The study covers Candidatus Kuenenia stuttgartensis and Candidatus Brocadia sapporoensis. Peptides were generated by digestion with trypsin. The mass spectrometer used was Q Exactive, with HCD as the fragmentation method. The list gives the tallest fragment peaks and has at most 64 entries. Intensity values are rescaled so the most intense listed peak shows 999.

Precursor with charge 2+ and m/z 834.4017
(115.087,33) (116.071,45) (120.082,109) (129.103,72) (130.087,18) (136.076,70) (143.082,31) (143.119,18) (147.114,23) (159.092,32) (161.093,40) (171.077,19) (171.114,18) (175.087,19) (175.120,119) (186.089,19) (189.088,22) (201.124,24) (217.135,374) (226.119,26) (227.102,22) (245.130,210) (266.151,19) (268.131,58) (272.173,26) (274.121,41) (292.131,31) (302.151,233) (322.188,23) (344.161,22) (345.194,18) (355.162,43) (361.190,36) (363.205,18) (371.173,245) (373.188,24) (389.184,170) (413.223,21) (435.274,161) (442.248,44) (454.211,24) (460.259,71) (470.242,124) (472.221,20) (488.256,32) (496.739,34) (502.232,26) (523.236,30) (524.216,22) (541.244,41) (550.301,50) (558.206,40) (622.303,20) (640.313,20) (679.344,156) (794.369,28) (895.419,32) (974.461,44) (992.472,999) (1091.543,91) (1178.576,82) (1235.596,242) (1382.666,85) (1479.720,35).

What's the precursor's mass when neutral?
Subtract 1.00728 from the m/z and multiply the result by 2: 1666.789 Da.

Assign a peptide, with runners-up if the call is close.
  STPFGSVPTDEDLFR | 99%

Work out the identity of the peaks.
120.082 imm. F, 161.093 a2+, 171.077 b2-H2O+, 175.120 y1+, 189.088 b2+, 217.135 PF-CO internal, 245.130 PF internal, 268.131 b3-H2O+, 274.121 FGS-H2O internal, 292.131 FGS internal, 302.151 PFG internal, 322.188 y2+, 389.184 PFGS internal, 435.274 y3+, 472.221 b5-H2O+, 488.256 PFGSV internal, 496.739 y8++, 550.301 y4+, 558.206 PTDED internal, 679.344 y5+, 794.369 y6+, 895.419 y7+, 974.461 y8-H2O+, 992.472 y8+, 1091.543 y9+, 1178.576 y10+, 1235.596 y11+, 1382.666 y12+, 1479.720 y13+

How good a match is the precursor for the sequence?
The computed m/z is 834.3992; the error is therefore +3.0 ppm.